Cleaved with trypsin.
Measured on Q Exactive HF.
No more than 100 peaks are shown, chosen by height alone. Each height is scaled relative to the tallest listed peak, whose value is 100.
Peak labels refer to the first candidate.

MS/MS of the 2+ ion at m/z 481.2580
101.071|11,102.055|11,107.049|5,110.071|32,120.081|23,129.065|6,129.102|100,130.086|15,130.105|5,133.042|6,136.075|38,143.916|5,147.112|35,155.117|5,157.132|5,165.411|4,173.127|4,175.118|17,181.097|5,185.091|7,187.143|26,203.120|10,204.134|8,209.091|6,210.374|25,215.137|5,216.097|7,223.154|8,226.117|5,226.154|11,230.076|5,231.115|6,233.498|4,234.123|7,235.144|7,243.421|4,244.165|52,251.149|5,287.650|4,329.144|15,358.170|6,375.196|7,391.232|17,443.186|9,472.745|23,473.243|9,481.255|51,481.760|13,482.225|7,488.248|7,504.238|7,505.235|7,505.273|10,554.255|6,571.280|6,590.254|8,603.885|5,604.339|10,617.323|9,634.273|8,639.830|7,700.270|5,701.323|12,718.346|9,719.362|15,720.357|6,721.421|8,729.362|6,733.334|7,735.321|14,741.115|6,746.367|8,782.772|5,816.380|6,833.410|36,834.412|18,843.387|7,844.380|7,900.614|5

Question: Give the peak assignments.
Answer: 147.112 [y1], 244.165 [y2], 391.232 [y3], 505.273 [y4], 604.339 [y5], 719.362 [y6], 833.410 [y7], 358.170 [b3], 571.280 [b5], 718.346 [b6], 129.102 [y1-H2O], 130.086 [y1-NH3], 226.154 [y2-H2O], 488.248 [y4-NH3], 816.380 [y7-NH3], 226.117 [b2-NH3], 554.255 [b5-NH3], 701.323 [b6-NH3], 472.745 [precursor-NH3 2+], 481.255 [precursor 2+], 329.144 [internal NDV], 443.186 [internal NDVN], 120.081 [immonium F], 130.105 [y1-H2O isotope], 473.243 [precursor-NH3 2+ isotope], 481.760 [precursor 2+ isotope], 834.412 [y7 isotope]

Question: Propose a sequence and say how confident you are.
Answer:
#1 KNDVNFPK | confident, 99%